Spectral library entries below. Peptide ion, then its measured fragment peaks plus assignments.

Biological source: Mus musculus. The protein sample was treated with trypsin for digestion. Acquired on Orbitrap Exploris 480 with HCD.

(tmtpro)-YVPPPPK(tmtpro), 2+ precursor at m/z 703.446
120.0813;3
122.0720;12
136.0766;8 "Y immonium"
150.0672;33
167.1190;4 "int PP-28"
175.1201;19
178.0623;31
195.1142;9 "int PP"
197.1292;3 "int VP"
230.1718;13
232.1783;3
233.1816;7
248.1952;2
279.1109;8
292.1674;2 "int PPP"
305.2160;17 "intact tag"
307.1058;60
323.2187;10
371.7455;10 "y4^2"
388.2902;6
390.3058;3
392.1956;7
418.3010;8
420.1907;10
420.2725;12 "y5^2"
437.2170;3
440.2858;28 "a1"
451.3230;25 "y1"
468.2810;96 "b1"
484.2928;5
502.7917;3
539.3552;20 "a2"
548.2507;7
548.3768;37 "y2"
552.3321;5
567.3503;76 "b2"
581.3450;2
584.3234;3
621.3381;3
621.8403;27
627.4182;2 "y3-18"
645.4303;100 "y3"
649.3441;3
656.3510;2
664.4042;6 "b3"
677.4015;3
678.3995;7
679.3988;8
683.4134;2
684.4164;4
687.3132;3
713.3737;3
742.4838;66 "y4"
748.8925;4
804.4102;2
839.5371;63 "y5"
1082.5402;3
1085.5415;4
1086.5487;7
1087.5549;7
1245.7488;4
1248.7583;2
1250.7693;2
1311.6948;4
Confidence: 99%

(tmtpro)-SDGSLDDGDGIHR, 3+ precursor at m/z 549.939
143.1189;4
145.0617;3 "int GS"
155.0938;2
156.0777;3
156.5936;5 "y2^2"
158.0935;2 "y1-17"
173.0567;4 "int DG"
173.1298;7 "int SL-28"
175.1202;37 "y1"
185.0570;3
201.1248;4 "int SL"
203.0678;3 "int DD-28"
229.1201;6 "int LD"
230.1720;3
231.0629;6 "int DD"
241.6473;6 "y4^2"
252.1475;7
277.1425;2
278.1268;2
288.0847;2 "int DDG"
294.1612;5
295.1534;11 "y2-17"
299.1612;2 "y5^2"
303.1666;3
305.2166;5 "intact tag"
308.1594;2
308.1736;2 "int GIH"
312.1805;21 "y2"
317.1639;2
326.1695;2
327.6717;4 "y6^2"
344.1472;2 "int LDD"
350.7039;3
359.7089;4
385.1863;2 "y7^2"
392.2492;7 "b1"
425.2641;3 "y3"
442.6991;2 "y8^2"
447.2492;2
465.2592;4 "y4-17"
482.2867;58 "y4"
507.2770;27 "b2"
564.2990;48 "b3"
580.2888;2 "y5-17"
597.3145;11 "y5"
605.3257;2
623.3364;35 "a4"
633.3209;47 "b4-18"
636.3256;3 "y6-18"
637.3085;3 "y6-17"
650.3287;3
651.3315;100 "b4"
654.3359;45 "y6"
736.4211;4 "a5"
751.3519;4 "y7-18"
752.3400;3 "y7-17"
764.4159;6 "b5"
769.3636;37 "y7"
866.3807;9 "y8-18"
879.4447;6 "b6"
884.3918;46 "y8"
894.3760;2
997.4773;4 "y9"
1223.5457;2 "b10"
Confidence: 99%

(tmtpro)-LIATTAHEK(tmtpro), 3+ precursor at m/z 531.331
120.0815;3
155.0825;2
175.1202;6
181.1096;3 "int AH-28"
185.0932;3
209.1048;5 "int AH"
230.1721;9
233.1823;4
238.1205;2
239.1158;3 "int HE-28"
267.1109;7 "int HE"
285.1212;3
305.2164;14 "intact tag"
312.6947;2
338.1484;3 "int AHE"
341.2061;2
343.2348;5
359.2173;25 "y3^2"
384.7542;7
388.2904;3
390.3064;23 "a1"
393.7598;5
394.7355;3 "y4^2"
418.3015;100 "b1"
451.3233;35 "y1"
492.8152;2
495.7845;3 "y6^2"
503.3912;11 "a2"
506.8118;3 "b7^2"
562.3566;7 "y2-18"
563.3057;2
571.3338;4 "b8^2"
580.3668;47 "y2"
587.8458;3 "y8^2"
602.4241;29 "b3"
645.4291;3
654.3824;3
659.4828;2
675.4776;2 "a4"
685.4619;12 "b4-18"
703.4722;15 "b4"
715.9250;3
717.4274;24 "y3"
742.4839;2
760.4941;4
776.5237;2 "a5"
786.5099;15 "b5-18"
788.4646;8 "y4"
804.5209;12 "b5"
831.5331;2
857.5480;12 "b6-18"
875.5588;15 "b6"
889.5127;4 "y5"
901.4625;5
901.5535;5
902.4644;6
905.4731;4
907.4813;7
990.5620;4 "y6"
1061.6013;3 "y7"
1174.6785;2 "y8"
1279.7329;3
1281.7379;3
1283.7344;2
Confidence: 99%

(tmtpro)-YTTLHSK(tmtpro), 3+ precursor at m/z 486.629
136.0766;4 "Y immonium"
156.0778;2
166.0622;3
180.0777;2
185.0932;3
197.1048;2 "int HS-28"
223.1571;3 "int LH-28"
225.0998;12 "int HS"
230.1718;10
232.1786;3
233.1818;5
234.1254;2
243.1108;2
251.1521;5 "int LH"
253.0949;3
276.1633;3
290.6763;2
305.2157;12 "intact tag"
326.6881;2
329.2062;15 "y3-18^2"
338.2115;22 "y3^2"
377.2186;3
388.2910;6
440.2858;6 "a1"
445.2754;2 "y5^2"
446.7670;3
450.3216;2
451.3232;34 "y1"
468.2809;23 "b1"
475.2244;2
480.2601;2
514.2798;3
515.2797;4
520.2980;3
520.3453;5 "y2-18"
525.3030;3
537.3521;4
538.3560;100 "y2"
548.3403;4
551.3182;13 "b2-18"
569.3296;31 "b2"
577.3362;3
608.3427;3
626.3514;16
634.3557;4
642.3832;10 "a3"
648.8732;5
651.8782;7
652.3668;39 "b3-18"
657.4055;6 "y3-18"
670.3777;82 "b3"
675.4159;29 "y3"
732.3886;2
739.4360;6
755.4680;16 "a4"
760.3821;2
765.4515;12 "b4-18"
783.4628;37 "b4"
788.5006;4 "y4"
920.5223;4 "b5"
1133.6097;2
1135.5978;5
1137.5934;3
1147.6350;3
Confidence: 99%

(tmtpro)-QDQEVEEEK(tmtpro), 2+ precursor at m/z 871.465
174.1542;4
175.1204;4
175.1576;5
230.1719;54
232.1789;4
233.1819;10
248.1959;5
305.2163;30 "intact tag"
341.1481;3
373.1384;5 "int DQE"
388.2902;12
405.2807;14 "a1"
433.2758;48 "b1"
451.3229;54 "y1"
476.3179;3
548.3036;86 "b2"
580.3665;35 "y2"
648.3687;10 "a3"
676.3633;26 "b3"
691.4005;6 "y3-18"
709.4095;37 "y3"
777.4109;17 "a4"
804.4050;3
805.4067;79 "b4"
820.4431;11 "y4-18"
838.4537;50 "y4"
862.4594;8 "parent-18^2"
862.9537;16 "parent-17^2"
876.4804;11 "a5"
904.4760;47 "b5"
937.5222;31 "y5"
1005.5268;6 "a6"
1033.5193;38 "b6"
1048.5580;4 "y6-18"
1066.5651;18 "y6"
1134.5675;7 "a7"
1162.5631;41 "b7"
1176.6124;4 "y7-18"
1177.5992;12 "y7-17"
1194.6252;24 "y7"
1263.6198;4
1291.6049;27 "b8"
1308.6417;4
1309.6536;18 "y8"
1356.6437;5
1357.6448;5
1431.6946;4
1433.6880;4
1437.7145;12
1495.7424;4
1509.7511;4
1512.7563;15
1551.7705;5
1563.7678;9
1566.7811;8
1567.7771;16
1568.7866;18
1569.7844;23
1579.7986;5
1580.7888;24
1581.7854;37
1584.7949;48
1585.7986;61
1586.8027;100
Confidence: 99%